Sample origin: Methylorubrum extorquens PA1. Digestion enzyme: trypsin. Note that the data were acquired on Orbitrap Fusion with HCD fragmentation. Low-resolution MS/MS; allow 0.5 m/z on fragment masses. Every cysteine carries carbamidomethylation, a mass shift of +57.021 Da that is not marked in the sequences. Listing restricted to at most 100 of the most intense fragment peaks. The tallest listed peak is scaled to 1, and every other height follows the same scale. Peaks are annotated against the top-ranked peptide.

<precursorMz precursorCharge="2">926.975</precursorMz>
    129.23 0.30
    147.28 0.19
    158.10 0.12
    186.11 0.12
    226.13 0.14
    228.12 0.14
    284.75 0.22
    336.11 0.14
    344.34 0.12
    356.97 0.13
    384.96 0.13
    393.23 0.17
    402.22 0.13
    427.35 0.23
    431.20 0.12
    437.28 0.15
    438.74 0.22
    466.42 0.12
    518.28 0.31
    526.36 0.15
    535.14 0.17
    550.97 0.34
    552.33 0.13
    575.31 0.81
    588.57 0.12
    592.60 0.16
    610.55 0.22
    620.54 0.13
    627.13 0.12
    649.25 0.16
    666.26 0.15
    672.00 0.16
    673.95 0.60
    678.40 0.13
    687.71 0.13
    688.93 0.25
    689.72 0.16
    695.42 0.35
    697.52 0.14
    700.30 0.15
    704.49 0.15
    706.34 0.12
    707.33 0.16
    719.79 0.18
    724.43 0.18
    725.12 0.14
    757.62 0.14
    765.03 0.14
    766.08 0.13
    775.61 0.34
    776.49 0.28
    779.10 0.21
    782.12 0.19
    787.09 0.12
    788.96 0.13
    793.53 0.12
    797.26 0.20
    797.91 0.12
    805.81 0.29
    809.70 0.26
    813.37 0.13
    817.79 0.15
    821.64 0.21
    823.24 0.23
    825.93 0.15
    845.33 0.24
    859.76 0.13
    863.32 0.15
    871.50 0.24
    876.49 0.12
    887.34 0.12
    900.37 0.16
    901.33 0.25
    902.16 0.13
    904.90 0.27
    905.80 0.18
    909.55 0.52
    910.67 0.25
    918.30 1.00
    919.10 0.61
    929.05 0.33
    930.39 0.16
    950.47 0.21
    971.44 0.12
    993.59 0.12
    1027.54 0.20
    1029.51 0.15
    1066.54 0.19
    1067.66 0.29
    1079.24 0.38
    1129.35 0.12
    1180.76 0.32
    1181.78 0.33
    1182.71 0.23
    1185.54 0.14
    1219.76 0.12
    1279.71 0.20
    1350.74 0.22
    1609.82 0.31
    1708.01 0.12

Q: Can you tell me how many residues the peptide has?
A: Its length is 19 residues.

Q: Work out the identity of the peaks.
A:
* 226.13 = b2-H2O
* 402.22 = b4
* 431.20 = y5
* 518.28 = y6
* 575.31 = y7
* 775.61 = y9
* 918.30 = precursor-H2O++
* 950.47 = b9
* 1066.54 = y11
* 1180.76 = y12
* 1350.74 = y14
* 1609.82 = y17

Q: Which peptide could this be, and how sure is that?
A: KDTGTGLNYQSIGSGGGIK (0.99)

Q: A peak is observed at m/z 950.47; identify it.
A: m/z 950.47, ion b9, the first 9 residues (KDTGTGLNY), charge 1+.

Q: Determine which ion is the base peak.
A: m/z 918.30 is identified as precursor-H2O++, representing the whole peptide after loss of water.

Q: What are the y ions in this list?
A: y5, y6, y7, y9, y11, y12, y14 and y17.